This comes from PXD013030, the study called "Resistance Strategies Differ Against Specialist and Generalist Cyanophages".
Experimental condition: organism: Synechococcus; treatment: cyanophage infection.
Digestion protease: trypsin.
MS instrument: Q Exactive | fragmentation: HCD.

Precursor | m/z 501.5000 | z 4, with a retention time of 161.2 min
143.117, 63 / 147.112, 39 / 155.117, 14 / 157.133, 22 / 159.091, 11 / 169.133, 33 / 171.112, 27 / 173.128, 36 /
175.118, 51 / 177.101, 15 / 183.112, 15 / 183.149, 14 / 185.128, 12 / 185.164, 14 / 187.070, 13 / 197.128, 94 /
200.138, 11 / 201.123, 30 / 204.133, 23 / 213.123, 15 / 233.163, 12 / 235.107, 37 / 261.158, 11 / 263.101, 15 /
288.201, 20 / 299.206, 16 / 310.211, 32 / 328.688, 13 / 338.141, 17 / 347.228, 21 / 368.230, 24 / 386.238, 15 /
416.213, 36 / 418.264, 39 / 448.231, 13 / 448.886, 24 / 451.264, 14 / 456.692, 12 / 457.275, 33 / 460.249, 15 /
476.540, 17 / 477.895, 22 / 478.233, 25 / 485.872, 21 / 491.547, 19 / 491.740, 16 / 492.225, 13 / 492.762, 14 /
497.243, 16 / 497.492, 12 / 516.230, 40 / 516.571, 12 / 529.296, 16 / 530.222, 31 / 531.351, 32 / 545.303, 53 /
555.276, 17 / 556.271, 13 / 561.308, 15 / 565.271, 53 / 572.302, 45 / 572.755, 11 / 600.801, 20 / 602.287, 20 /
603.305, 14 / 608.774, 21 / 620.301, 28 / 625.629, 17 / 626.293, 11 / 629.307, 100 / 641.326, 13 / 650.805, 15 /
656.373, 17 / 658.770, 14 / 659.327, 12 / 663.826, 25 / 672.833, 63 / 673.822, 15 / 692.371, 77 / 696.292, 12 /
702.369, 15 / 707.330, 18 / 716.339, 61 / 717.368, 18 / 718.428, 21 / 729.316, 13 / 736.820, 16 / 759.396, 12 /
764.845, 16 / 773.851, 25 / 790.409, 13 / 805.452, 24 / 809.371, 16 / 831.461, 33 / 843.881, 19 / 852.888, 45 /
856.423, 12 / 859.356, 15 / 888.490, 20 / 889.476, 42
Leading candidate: not identified